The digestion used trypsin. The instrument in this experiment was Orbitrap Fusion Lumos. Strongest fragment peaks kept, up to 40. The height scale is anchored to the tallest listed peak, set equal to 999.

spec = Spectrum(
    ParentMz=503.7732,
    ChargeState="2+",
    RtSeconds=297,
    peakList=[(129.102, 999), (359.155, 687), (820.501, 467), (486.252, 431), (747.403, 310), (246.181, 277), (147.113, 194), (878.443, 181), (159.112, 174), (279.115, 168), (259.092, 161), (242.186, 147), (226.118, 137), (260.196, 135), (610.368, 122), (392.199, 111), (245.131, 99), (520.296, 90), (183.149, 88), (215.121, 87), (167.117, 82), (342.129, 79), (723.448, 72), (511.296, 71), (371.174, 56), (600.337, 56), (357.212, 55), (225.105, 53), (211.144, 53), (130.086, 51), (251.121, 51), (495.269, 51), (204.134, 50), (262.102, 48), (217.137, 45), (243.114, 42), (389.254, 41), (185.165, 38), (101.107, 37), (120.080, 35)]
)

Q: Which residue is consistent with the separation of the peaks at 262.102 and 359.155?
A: The two peaks differ by 97.053; this matches proline (P), residue mass 97.053.

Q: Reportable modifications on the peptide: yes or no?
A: None.

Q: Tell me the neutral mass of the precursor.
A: 1005.532 Da, found by subtracting 1.00728 from the m/z and multiplying the difference by 2.

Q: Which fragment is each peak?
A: 262.10 = y2 +QD | 359.16 = y3 +P | 600.34 = y5 +LK | 747.40 = y6 +F | 878.44 = y7 +M | 520.30 = b4 | 342.13 = y3-NH3 | 243.11 = b2-NH3 | 101.11 = a1 | 389.25 = internal FLK | 392.20 = internal MFL | 120.08 = imm(F)

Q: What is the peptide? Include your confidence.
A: KMFLKPQD
How sure: firm, 99%